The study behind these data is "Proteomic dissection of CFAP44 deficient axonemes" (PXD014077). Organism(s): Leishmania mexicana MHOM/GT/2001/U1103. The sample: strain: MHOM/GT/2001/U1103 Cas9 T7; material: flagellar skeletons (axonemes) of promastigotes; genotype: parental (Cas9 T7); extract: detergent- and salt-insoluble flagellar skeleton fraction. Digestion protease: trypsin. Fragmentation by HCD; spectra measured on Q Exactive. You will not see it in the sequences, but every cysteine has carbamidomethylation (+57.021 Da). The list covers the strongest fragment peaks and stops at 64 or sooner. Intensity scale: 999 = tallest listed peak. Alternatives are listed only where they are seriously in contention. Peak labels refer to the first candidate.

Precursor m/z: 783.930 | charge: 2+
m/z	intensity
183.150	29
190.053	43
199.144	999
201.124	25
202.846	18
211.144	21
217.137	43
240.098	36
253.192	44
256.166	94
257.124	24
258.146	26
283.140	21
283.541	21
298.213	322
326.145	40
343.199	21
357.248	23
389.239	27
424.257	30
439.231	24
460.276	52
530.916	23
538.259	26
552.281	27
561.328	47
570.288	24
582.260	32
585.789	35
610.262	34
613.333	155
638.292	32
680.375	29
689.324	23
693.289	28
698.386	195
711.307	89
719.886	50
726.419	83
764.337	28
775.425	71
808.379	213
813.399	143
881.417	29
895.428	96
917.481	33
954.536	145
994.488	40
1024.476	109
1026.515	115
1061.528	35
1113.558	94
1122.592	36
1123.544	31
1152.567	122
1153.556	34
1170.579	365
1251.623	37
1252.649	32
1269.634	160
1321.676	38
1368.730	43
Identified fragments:
389.24 → y3+ +LEK
460.28 → y4+ +A
561.33 → y5+ +T
698.39 → y6+ +H
813.40 → y7+ +D
1026.52 → y10+ +GGV
1113.56 → y11+ +S
1170.58 → y12+ +G
585.79 → y12++
1269.63 → y13+ +V
1368.73 → y14+ +V
199.14 → b2+ +VV
298.21 → b3+ +V
258.15 → y2-H2O+
680.38 → y6-H2O+
1152.57 → y12-H2O+
1153.56 → y12-NH3+
1251.62 → y13-H2O+
775.43 → parent-NH3++
256.17 → VVG internal
343.20 → VVGS internal
Proposed peptide: VVVVGSGGVDHTALEK - 0.99
Matched intensity: 61%
Cleavages seen: 10 of 15
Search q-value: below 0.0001
Taxon: Leishmania mexicana